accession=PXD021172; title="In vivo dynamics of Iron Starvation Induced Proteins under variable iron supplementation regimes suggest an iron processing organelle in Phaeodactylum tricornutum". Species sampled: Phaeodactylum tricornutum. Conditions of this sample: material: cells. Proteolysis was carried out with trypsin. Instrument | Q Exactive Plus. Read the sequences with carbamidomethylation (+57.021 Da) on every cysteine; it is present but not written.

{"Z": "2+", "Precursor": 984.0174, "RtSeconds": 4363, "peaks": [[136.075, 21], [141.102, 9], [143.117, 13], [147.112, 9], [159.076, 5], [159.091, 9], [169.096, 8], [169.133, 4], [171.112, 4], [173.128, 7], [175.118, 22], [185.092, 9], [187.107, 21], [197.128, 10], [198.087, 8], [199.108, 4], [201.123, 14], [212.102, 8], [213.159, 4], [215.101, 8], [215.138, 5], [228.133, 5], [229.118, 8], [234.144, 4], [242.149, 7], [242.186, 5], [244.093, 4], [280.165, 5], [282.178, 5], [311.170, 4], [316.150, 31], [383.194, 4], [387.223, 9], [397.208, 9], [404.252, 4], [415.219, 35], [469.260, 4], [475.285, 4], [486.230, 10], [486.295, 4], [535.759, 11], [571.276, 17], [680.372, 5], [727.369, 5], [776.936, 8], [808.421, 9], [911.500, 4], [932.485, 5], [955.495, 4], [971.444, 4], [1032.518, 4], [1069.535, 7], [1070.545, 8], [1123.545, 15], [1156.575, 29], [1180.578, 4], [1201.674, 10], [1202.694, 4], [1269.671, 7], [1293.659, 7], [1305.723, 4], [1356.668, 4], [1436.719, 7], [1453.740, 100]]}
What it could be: {"VSLDVPSISNFQTYLQR": 0.99}
Modified residues: none
Elemental formula: C88H139N23O28
Error: +2.2 ppm
Explained intensity: 64%
Backbone bonds with an ion: 11 of 16
Protein match: MPN domain-containing protein (PTTT1_LOCUS44252, A0A8J9TKL9)
Protein's organism: Phaeodactylum tricornutum
Measured neutral mass: 1966.020 Da
Stretches of unproven order: V1-S2, L3-D4, T13-Q16
Peak assignments:
| m/z | ion |
|---|---|
| 136.075 | imm Y |
| 169.096 | b2-H2O |
| 169.133 | int. VP-CO |
| 173.128 | int. SL-CO |
| 175.118 | y1 |
| 185.092 | int. PS |
| 187.107 | b2 |
| 197.128 | int. VP |
| 201.123 | int. SL |
| 215.101 | int. DV |
| 229.118 | int. LD |
| 242.149 | int. LQ |
| 282.178 | b3-H2O |
| 316.150 | int. SLD |
| 387.223 | a4 |
| 397.208 | b4-H2O |
| 415.219 | b4 |
| 680.372 | y5 |
| 727.369 | y12 2+ |
| 808.421 | y6 |
| 955.495 | y7 |
| 1069.535 | y8 |
| 1070.545 | y8 M+1 |
| 1156.575 | y9 |
| 1269.671 | y10 |
| 1356.668 | y11 |
| 1436.719 | y12-NH3 |
| 1453.740 | y12 |